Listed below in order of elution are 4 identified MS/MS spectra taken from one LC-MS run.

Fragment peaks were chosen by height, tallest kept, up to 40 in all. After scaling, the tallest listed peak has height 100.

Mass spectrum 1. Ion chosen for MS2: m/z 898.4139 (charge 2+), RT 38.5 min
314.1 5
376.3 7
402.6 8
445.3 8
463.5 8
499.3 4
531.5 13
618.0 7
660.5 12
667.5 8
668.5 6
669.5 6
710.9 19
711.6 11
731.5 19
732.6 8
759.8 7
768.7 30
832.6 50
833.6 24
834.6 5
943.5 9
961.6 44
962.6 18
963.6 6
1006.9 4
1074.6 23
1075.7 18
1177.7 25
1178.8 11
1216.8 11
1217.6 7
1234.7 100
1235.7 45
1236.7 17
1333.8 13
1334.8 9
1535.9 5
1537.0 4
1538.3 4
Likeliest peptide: MEDSVGCLETAEEVKR
Confidence in the match: 90%
Protein: Myosin-9 (MYH9, P35579)
Matched peaks:
314.1 5 unassigned
376.3 7 b3
402.6 8 y3
445.3 8 b4-H2O
463.5 8 unassigned
499.3 4 unassigned
531.5 13 y4
618.0 7 y11++
660.5 12 y5
667.5 8 y12++
668.5 6 unassigned
669.5 6 unassigned
710.9 19 y13++
711.6 11 unassigned
731.5 19 y6
732.6 8 y6 isotope
759.8 7 unassigned
768.7 30 y14++
832.6 50 y7
833.6 24 y7 isotope
834.6 5 unassigned
943.5 9 y8-H2O
961.6 44 y8
962.6 18 y8 isotope
963.6 6 unassigned
1006.9 4 unassigned
1074.6 23 y9
1075.7 18 y9 isotope
1177.7 25 y10
1178.8 11 y10 isotope
1216.8 11 y11-H2O
1217.6 7 unassigned
1234.7 100 y11
1235.7 45 y11 isotope
1236.7 17 unassigned
1333.8 13 y12
1334.8 9 y12 isotope
1535.9 5 y14
1537.0 4 y14 isotope
1538.3 4 unassigned

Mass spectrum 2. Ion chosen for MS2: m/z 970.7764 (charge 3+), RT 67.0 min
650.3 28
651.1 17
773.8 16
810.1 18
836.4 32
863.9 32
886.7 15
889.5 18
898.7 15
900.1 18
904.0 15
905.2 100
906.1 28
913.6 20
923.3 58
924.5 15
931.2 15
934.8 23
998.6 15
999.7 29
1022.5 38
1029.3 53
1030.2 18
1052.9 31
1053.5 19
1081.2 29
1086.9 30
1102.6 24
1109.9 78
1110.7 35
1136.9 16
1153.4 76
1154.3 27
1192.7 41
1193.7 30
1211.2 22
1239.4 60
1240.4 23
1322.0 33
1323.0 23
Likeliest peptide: DSCQGDSGGPVVCSGKLQGIVSWGSGCAQK
Confidence in the match: 90%
Protein: Serine protease 1 (PRSS1, P00760)
Matched peaks:
650.3 28 y7
651.1 17 unassigned
773.8 16 unassigned
810.1 18 y16++
836.4 32 y8
863.9 32 unassigned
886.7 15 unassigned
889.5 18 unassigned
898.7 15 unassigned
900.1 18 unassigned
904.0 15 unassigned
905.2 100 y18++
906.1 28 unassigned
913.6 20 unassigned
923.3 58 y9
924.5 15 y9 isotope
931.2 15 unassigned
934.8 23 unassigned
998.6 15 unassigned
999.7 29 unassigned
1022.5 38 y10
1029.3 53 unassigned
1030.2 18 unassigned
1052.9 31 y21++
1053.5 19 unassigned
1081.2 29 y22++
1086.9 30 unassigned
1102.6 24 b12
1109.9 78 y23++
1110.7 35 unassigned
1136.9 16 unassigned
1153.4 76 y24++
1154.3 27 unassigned
1192.7 41 y12
1193.7 30 y12 isotope
1211.2 22 unassigned
1239.4 60 y26++
1240.4 23 unassigned
1322.0 33 unassigned
1323.0 23 unassigned

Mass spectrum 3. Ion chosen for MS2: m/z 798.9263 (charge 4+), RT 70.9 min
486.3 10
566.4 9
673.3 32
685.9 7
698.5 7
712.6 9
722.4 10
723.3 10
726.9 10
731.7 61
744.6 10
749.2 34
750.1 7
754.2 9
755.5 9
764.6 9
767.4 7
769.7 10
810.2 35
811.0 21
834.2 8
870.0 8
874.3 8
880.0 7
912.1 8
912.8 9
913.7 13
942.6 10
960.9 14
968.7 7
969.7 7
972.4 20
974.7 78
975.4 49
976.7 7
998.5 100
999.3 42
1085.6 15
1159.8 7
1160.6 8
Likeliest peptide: TVAPSTCSKPTCPPPELLGGPSVFIFPPKPK
Confidence in the match: 90%
Matched peaks:
486.3 10 unassigned
566.4 9 y5
673.3 32 y19+++
685.9 7 unassigned
698.5 7 unassigned
712.6 9 unassigned
722.4 10 unassigned
723.3 10 unassigned
726.9 10 unassigned
731.7 61 unassigned
744.6 10 unassigned
749.2 34 unassigned
750.1 7 unassigned
754.2 9 unassigned
755.5 9 unassigned
764.6 9 unassigned
767.4 7 unassigned
769.7 10 unassigned
810.2 35 unassigned
811.0 21 unassigned
834.2 8 unassigned
870.0 8 unassigned
874.3 8 unassigned
880.0 7 unassigned
912.1 8 y17++ or b18++
912.8 9 unassigned
913.7 13 unassigned
942.6 10 unassigned
960.9 14 y18++
968.7 7 unassigned
969.7 7 unassigned
972.4 20 b10
974.7 78 y28+++
975.4 49 unassigned
976.7 7 unassigned
998.5 100 y29+++
999.3 42 unassigned
1085.6 15 unassigned
1159.8 7 unassigned
1160.6 8 unassigned

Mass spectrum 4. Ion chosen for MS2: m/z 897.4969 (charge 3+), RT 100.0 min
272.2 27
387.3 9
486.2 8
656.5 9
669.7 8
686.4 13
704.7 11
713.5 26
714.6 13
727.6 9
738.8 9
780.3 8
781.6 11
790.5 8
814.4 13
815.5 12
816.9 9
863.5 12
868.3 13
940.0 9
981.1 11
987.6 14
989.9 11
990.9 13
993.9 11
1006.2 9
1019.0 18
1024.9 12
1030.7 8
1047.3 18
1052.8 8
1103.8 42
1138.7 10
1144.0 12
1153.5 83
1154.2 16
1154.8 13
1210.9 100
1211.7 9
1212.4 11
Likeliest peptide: ELIPTEEALRLLDAQLATGGIVDPR
Confidence in the match: 90%
Calculated monoisotopic mass: 2689.4650 Da
Protein: Plectin (PLEC, Q15149)
Matched peaks:
272.2 27 y2
387.3 9 y3
486.2 8 y4
656.5 9 y6
669.7 8 unassigned
686.4 13 unassigned
704.7 11 unassigned
713.5 26 y7 or y14++
714.6 13 unassigned
727.6 9 unassigned
738.8 9 unassigned
780.3 8 unassigned
781.6 11 unassigned
790.5 8 unassigned
814.4 13 y8
815.5 12 unassigned
816.9 9 unassigned
863.5 12 unassigned
868.3 13 unassigned
940.0 9 y18++
981.1 11 unassigned
987.6 14 unassigned
989.9 11 b18++
990.9 13 unassigned
993.9 11 unassigned
1006.2 9 unassigned
1019.0 18 unassigned
1024.9 12 unassigned
1030.7 8 unassigned
1047.3 18 unassigned
1052.8 8 unassigned
1103.8 42 unassigned
1138.7 10 unassigned
1144.0 12 unassigned
1153.5 83 unassigned
1154.2 16 unassigned
1154.8 13 unassigned
1210.9 100 unassigned
1211.7 9 unassigned
1212.4 11 unassigned

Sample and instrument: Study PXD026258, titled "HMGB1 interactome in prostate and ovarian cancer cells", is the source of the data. The sample material stems from Homo sapiens. The sample: material: cancer cells. The digest was prepared with trypsin. Instrument used: LTQ Orbitrap Velos. Fragmentation used: CID. Fragments were measured at unit resolution, so match them within 0.5 m/z.